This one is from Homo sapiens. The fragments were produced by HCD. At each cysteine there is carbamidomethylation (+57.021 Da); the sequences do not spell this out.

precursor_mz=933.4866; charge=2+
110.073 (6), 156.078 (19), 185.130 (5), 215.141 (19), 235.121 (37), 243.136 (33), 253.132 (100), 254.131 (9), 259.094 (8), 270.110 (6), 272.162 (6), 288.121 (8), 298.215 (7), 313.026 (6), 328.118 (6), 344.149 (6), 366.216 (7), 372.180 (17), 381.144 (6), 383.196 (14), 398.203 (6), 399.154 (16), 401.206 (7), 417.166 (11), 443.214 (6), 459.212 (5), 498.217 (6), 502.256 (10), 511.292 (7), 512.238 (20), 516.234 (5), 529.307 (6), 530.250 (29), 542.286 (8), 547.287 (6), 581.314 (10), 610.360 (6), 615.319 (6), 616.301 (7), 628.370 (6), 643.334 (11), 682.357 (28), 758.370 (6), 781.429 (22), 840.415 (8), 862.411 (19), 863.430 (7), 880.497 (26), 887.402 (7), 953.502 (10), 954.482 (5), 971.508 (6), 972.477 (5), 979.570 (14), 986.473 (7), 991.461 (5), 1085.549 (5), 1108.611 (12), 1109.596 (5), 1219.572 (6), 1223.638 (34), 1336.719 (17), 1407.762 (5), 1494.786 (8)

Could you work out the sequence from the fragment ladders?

From precursor m/z 933.4866 and charge 2+, the neutral mass comes to 1864.959 Da.

y series, C-terminal end first, starting from the mass of water plus a proton (19.018):
y1 156.078: +137.060 = H
y2 253.132: +97.054 = P
y3 366.216: +113.084 = L/I
y5 581.314: +215.098 = perhaps N + T, or Q + S (order unknown)
y6 682.357: +101.043 = T
y7 781.429: +99.072 = V
y8 880.497: +99.068 = V
y9 979.570: +99.073 = V
y10 1108.611: +129.041 = E
y11 1223.638: +115.027 = D
y12 1336.719: +113.081 = L/I
y13 1407.762: +71.043 = A
y14 1494.786: +87.024 = S
Interval from the last y ion to the full peptide (MH+): 371.18 = an unresolved gap

From the N-terminus, the b series, with one proton (1.007) as its origin:
b2 243.136: +242.129 = perhaps E + L/I, or K + N (order unknown)
b3 372.180: +129.044 = E
b4 459.212: +87.032 = S
b5 530.250: +71.038 = A
b6 643.334: +113.084 = L/I
b7 758.370: +115.036 = D
b8 887.402: +129.032 = E
b9 986.473: +99.071 = V
b10 1085.549: +99.076 = V

So far the sequence reads {242.129}ESALDEVVVT{215.098}LPH, with masses in place of the unread parts. Leu and Ile weigh the same, so both are written L.

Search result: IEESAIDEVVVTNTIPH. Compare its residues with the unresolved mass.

242.129 = IE (calculated 242.127)
215.098 = NT (calculated 215.091)
The whole peptide comes to 1864.942 Da, against 1864.959 measured.

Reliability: secure
Fragment assignments: [(110.07, "Imm-H"), (156.08, "y_1"), (185.13, "int. AI"), (215.14, "a_2"), (235.12, "y_2-H2O"), (243.14, "b_2"), (253.13, "y_2"), (259.09, "int. EE"), (270.11, "int. ESA-H2O"), (272.16, "int. SAI"), (288.12, "int. ESA"), (298.22, "int. VVV"), (344.15, "int. DEV"), (366.22, "y_3"), (372.18, "b_3"), (401.21, "int. ESAI"), (417.17, "int. EESA"), (459.21, "b_4"), (502.26, "a_5"), (512.24, "b_5-H2O"), (530.25, "b_5"), (581.31, "y_5"), (643.33, "b_6"), (682.36, "y_6"), (758.37, "b_7"), (781.43, "y_7"), (880.50, "y_8"), (887.40, "b_8"), (979.57, "y_9"), (986.47, "b_9"), (1085.55, "b_10"), (1108.61, "y_10"), (1223.64, "y_11"), (1336.72, "y_12"), (1407.76, "y_13"), (1494.79, "y_14")]